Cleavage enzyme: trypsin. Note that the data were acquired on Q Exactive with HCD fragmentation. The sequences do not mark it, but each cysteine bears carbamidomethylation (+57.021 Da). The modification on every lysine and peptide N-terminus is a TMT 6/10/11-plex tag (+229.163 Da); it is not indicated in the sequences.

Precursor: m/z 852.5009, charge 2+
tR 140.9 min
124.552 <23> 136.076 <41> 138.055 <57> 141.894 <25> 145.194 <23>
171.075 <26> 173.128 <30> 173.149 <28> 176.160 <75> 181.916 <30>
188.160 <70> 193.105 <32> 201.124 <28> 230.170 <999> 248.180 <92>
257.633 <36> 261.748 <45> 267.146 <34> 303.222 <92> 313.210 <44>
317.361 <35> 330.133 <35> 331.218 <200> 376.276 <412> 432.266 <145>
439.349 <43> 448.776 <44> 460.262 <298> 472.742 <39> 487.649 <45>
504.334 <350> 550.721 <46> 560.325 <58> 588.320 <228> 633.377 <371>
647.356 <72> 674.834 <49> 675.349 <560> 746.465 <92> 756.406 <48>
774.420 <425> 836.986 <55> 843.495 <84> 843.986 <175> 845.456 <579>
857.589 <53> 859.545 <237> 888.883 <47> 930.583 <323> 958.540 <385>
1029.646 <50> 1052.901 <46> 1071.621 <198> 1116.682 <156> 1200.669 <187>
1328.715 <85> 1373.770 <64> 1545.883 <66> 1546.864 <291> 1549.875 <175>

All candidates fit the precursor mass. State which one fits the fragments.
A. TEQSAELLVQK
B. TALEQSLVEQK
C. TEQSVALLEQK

Candidate C, TEQSVALLEQK.

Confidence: confident, 99%
Fragment annotation: 376.276 (y_1); 504.334 (y_2); 633.377 (y_3); 746.465 (y_4); 859.545 (y_5); 930.583 (y_6); 1029.646 (y_7); 1116.682 (y_8); 331.218 (b_1); 460.262 (b_2); 588.320 (b_3); 675.349 (b_4); 774.420 (b_5); 845.456 (b_6); 958.540 (b_7); 1071.621 (b_8); 1200.669 (b_9); 1328.715 (b_10); 756.406 (b_5-H2O); 303.222 (a_1); 432.266 (a_2); 560.325 (a_3); 647.356 (a_4); 843.495 (precursor-H2O^2); 843.986 (precursor-NH3^2); 230.170 (whole tag)